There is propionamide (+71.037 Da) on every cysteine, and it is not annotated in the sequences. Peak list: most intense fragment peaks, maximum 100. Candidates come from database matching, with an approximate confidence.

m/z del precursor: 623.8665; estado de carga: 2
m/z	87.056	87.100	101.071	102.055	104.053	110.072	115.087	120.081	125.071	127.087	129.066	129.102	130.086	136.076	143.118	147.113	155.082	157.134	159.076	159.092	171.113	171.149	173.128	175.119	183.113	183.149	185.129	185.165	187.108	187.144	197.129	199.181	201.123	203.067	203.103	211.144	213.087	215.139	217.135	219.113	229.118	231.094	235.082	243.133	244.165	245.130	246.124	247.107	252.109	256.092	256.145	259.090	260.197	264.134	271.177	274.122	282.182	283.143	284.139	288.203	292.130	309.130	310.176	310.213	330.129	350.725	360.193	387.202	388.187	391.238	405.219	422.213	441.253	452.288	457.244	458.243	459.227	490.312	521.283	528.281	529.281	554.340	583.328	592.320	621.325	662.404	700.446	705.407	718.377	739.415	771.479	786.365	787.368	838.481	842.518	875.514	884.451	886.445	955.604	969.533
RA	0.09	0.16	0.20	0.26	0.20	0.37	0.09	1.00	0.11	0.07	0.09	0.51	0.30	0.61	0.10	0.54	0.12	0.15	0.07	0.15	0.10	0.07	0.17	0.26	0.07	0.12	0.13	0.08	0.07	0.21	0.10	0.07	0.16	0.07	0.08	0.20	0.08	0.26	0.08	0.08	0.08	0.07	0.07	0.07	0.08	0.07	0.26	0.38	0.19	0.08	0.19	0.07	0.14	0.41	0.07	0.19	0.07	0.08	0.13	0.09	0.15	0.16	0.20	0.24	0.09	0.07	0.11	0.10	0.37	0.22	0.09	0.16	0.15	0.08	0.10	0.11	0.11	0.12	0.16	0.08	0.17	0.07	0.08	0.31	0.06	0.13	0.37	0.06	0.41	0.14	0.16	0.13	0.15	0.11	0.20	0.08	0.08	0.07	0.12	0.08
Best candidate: QYLAAPLVMLK (confident)
Modified residues: none
Elemental formula: C59H99N13O14S
Calculated monoisotopic mass: 1245.7155 Da
Matched intensity: 37%
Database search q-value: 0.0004
Protein's organism: Homo sapiens
Measured neutral mass: 1245.718 Da
Ions assigned: a1 = 101.071; M immonium = 104.053; y1-H2O = 129.102; y1-NH3 = 130.086; Y immonium = 136.076; y1 = 147.113; y2 = 260.197; a2 = 264.134; b2-H2O = 274.122; int APL = 282.182; b2 = 292.130; int PLV = 310.213; y6^2 = 350.725; b3-H2O = 387.202; b3-NH3 = 388.187; y3 = 391.238; int PLVM = 441.253; b4-H2O = 458.243; b4-NH3 = 459.227; b5-H2O = 529.281; int PLVML = 554.340; y6 = 700.446; b7-H2O = 739.415; y7 = 771.479; b8-H2O = 838.481; y8 = 842.518; y9 = 955.604

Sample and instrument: Sample: Homo sapiens. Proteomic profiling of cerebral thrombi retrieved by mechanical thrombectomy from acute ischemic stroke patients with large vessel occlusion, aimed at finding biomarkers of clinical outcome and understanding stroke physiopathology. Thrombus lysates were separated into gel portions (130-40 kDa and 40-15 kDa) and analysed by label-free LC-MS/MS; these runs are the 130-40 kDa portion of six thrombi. Recorded for this sample: material: cerebral thrombus; clinical group: acute ischemic stroke with large vessel occlusion; treatment: mechanical thrombectomy; extract: gel portion 130-40 kDa, in-gel tryptic digest. The enzyme used for digestion was trypsin. Spectra from Q Exactive, fragmentation method HCD.